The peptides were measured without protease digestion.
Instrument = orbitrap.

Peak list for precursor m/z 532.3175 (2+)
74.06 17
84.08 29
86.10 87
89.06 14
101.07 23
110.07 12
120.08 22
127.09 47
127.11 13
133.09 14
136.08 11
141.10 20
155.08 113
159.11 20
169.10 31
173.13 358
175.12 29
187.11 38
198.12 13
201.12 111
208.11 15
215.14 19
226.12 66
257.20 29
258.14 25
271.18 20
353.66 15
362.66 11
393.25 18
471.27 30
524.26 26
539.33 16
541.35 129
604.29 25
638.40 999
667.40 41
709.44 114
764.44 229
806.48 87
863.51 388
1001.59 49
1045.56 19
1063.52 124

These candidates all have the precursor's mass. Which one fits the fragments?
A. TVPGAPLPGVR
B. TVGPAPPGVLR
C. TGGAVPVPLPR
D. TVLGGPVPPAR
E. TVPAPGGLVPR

Option B. Compare the matched b and y ions: 7 for A, 9 for B, 1 for C, 4 for D and 5 for E.

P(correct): 0.99
Peak labels: 175.12 is y1+, 541.35 is y5+, 271.18 is y5++, 638.40 is y6+, 709.44 is y7+, 806.48 is y8+, 863.51 is y9+, 201.12 is b2+, 258.14 is b3+, 74.06 is a1+, 173.13 is a2+, 127.09 is internal GP-CO, 141.10 is internal PA-CO, 155.08 is internal GP, 169.10 is internal PA, 226.12 is internal GPA, 86.10 is imm L/I